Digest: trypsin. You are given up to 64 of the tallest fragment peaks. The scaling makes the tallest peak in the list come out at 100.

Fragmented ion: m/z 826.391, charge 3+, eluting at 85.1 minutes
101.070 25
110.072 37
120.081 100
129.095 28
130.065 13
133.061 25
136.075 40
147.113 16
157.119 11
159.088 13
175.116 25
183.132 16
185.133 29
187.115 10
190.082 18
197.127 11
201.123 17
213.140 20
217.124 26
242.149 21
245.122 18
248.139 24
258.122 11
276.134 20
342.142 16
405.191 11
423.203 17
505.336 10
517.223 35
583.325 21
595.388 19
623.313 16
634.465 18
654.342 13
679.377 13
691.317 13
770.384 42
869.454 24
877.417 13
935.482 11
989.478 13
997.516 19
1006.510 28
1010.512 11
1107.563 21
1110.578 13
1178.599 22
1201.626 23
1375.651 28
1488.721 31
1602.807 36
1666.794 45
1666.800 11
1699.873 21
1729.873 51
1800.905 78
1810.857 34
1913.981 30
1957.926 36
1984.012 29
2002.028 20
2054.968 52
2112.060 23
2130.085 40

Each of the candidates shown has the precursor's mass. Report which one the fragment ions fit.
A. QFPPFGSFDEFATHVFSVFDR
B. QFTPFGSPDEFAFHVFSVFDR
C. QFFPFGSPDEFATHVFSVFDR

C = QFFPFGSPDEFATHVFSVFDR. Number of matched b and y ions: 8 for A, 6 for B and 14 for C.

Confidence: very high
Fragment annotation: 101.070 = a1, 110.072 = immonium H, 120.081 = immonium F, 175.116 = y1, 248.139 = a2, 258.122 = b2-H2O, 276.134 = b2, 405.191 = b3-H2O, 423.203 = b3, 623.313 = y5, 770.384 = y6, 869.454 = y7, 877.417 = y15²⁺, 989.478 = y8-NH3, 1006.510 = y8, 1107.563 = y9, 1178.599 = y10, 1666.794 = y14, 1810.857 = y16, 1957.926 = y17, 2054.968 = y18